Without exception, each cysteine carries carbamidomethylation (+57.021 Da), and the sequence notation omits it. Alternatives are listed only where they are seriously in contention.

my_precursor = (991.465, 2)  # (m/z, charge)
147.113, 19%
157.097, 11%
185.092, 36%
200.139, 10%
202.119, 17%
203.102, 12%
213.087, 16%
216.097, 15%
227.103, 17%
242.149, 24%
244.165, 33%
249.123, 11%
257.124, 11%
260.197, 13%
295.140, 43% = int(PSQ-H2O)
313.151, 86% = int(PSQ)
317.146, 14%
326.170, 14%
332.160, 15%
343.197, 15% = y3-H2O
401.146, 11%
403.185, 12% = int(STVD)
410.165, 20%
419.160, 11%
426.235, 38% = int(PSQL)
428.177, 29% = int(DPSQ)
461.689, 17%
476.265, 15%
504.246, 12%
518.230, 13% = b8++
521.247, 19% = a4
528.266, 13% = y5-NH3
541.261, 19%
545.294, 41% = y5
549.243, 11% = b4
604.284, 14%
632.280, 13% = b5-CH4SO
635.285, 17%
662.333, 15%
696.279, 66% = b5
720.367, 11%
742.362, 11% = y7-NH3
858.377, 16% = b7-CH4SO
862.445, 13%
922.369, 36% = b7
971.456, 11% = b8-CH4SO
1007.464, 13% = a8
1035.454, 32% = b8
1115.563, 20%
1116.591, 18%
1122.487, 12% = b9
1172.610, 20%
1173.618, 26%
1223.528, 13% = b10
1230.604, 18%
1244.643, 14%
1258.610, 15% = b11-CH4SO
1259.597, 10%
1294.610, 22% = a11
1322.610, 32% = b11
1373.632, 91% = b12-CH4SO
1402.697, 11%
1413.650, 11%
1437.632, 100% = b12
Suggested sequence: RDNYM(+15.99)PEISTVDPSQLT
Certainty: 99%
Modified residues: oxidation on M5
Calculated mass: 1980.9099 Da
Intensity explained: 57%
Cleavages seen: 8 of 16
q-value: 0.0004
Source protein: Small ribosomal subunit protein eS17 (rps-17, O01692)
Position in protein: 81-97
Measured neutral mass: 1980.915 Da
Cleavage: one end was not made by the enzyme
Order taken from the database: R1-Y4, P6-E7, P13-T17

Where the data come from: Species in the dataset: Caenorhabditis elegans and Homo sapiens. Peptides were produced with trypsin as the protease. Fragmentation: HCD; instrument: Q Exactive HF.